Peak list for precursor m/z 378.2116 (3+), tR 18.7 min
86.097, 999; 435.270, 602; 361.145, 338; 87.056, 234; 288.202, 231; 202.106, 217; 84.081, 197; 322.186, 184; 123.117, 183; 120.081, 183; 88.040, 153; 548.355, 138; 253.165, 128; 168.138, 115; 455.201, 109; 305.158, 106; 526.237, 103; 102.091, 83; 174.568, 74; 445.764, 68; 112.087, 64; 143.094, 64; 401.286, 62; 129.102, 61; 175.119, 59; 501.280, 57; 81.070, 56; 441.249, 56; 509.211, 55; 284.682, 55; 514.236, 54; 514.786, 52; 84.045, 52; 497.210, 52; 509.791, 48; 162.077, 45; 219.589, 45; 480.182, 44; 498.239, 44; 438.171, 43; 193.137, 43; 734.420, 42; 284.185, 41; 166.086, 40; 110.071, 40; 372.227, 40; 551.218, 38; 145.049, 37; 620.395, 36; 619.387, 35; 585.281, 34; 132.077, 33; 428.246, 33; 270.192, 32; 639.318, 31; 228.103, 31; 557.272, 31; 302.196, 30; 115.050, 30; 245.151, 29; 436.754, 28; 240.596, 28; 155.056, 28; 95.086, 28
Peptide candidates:
- NQRDALIRF, 0.99
Modified residues: none; Molecular formula: C49H81N17O14; Share of listed intensity explained: 51%; Bond coverage: 8 of 8; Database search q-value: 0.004; Source protein: [F-actin]-monooxygenase MICAL1 (MICAL1, Q8TDZ2); Position in protein: 1042-1050; Order taken from the database: none
Annotated peaks:
86.097, 999 <Imm-L/I>; 435.270, 602 <y3>; 361.145, 338 <unassigned>; 87.056, 234 <a1>; 288.202, 231 <unassigned>; 202.106, 217 <unassigned>; 84.081, 197 <unassigned>; 322.186, 184 <y2>; 123.117, 183 <unassigned>; 120.081, 183 <Imm-F>; 88.040, 153 <Imm-D>; 548.355, 138 <y4>; 253.165, 128 <unassigned>; 168.138, 115 <unassigned>; 455.201, 109 <unassigned>; 305.158, 106 <y2-NH3>; 526.237, 103 <unassigned>; 102.091, 83 <unassigned>; 174.568, 74 <unassigned>; 445.764, 68 <y7^2+>; 112.087, 64 <Imm-R-NH3>; 143.094, 64 <unassigned>; 401.286, 62 <unassigned>; 129.102, 61 <unassigned>; 175.119, 59 <unassigned>; 501.280, 57 <y8-NH3^2+>; 81.070, 56 <unassigned>; 441.249, 56 <unassigned>; 509.211, 55 <unassigned>; 284.682, 55 <unassigned>; 514.236, 54 <b4>; 514.786, 52 <unassigned>; 84.045, 52 <Imm-Q-NH3>; 497.210, 52 <b4-NH3>; 509.791, 48 <y8^2+>; 162.077, 45 <unassigned>; 219.589, 45 <unassigned>; 480.182, 44 <unassigned>; 498.239, 44 <unassigned>; 438.171, 43 <unassigned>; 193.137, 43 <unassigned>; 734.420, 42 <y6>; 284.185, 41 <unassigned>; 166.086, 40 <y1>; 110.071, 40 <unassigned>; 372.227, 40 <unassigned>; 551.218, 38 <unassigned>; 145.049, 37 <unassigned>; 620.395, 36 <unassigned>; 619.387, 35 <y5>; 585.281, 34 <b5>; 132.077, 33 <unassigned>; 428.246, 33 <unassigned>; 270.192, 32 <internal-IR>; 639.318, 31 <unassigned>; 228.103, 31 <unassigned>; 557.272, 31 <unassigned>; 302.196, 30 <unassigned>; 115.050, 30 <unassigned>; 245.151, 29 <unassigned>; 436.754, 28 <y7-H2O^2+>; 240.596, 28 <unassigned>; 155.056, 28 <unassigned>; 95.086, 28 <unassigned>

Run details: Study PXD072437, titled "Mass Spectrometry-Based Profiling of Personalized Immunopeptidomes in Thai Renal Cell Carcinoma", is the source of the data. The sample is from Homo sapiens. Sample details: material: kidney tumour tissue; clinical group: renal cell carcinoma; extract: HLA class I immunopeptides (W6/32 immunoprecipitation); fraction: 4. A protease was not used on the sample before the peptides were measured. Data were collected on Q Exactive HF.